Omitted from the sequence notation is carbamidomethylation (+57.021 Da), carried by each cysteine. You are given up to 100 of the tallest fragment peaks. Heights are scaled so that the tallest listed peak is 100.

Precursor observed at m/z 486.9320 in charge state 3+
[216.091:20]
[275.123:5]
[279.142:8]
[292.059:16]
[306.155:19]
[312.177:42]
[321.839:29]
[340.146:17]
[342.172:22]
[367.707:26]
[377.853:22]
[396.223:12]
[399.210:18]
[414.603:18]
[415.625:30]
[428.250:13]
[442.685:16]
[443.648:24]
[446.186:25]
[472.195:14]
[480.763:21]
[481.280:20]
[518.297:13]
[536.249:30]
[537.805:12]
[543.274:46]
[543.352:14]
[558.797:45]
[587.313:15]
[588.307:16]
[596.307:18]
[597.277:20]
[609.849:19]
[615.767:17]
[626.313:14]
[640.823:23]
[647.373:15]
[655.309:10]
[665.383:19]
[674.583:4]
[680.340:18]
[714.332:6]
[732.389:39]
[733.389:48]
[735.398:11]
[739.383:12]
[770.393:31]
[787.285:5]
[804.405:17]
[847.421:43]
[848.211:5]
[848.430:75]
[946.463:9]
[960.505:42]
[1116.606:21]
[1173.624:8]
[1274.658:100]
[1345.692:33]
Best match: IATGGVIDPVHSHR
Estimated probability: 0.99
Close rivals: n/a
Molecular formula: C63H103N21O19
Explained intensity: 34%
Bonds covered: 9 of 13
Observed mass: 1457.774 Da
Residues the ladder does not order: G5-V6, P9-H11, H13-R14
Identified fragments:
312.18: y2
399.21: y3
480.76: y8 2+
481.28: b6-H2O
558.80: y10 2+
587.31: y11 2+
732.39: y6
847.42: y7
960.51: y8
1116.61: y10
1173.62: y11
1274.66: y12
1345.69: y13

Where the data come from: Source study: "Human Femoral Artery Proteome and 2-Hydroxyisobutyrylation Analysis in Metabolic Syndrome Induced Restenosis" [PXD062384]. Taxon: Homo sapiens. The protease used was trypsin. Data were collected on timsTOF Pro. These are deconvoluted peaks, so an ion of higher charge, the precursor included, can appear at its 1+ m/z.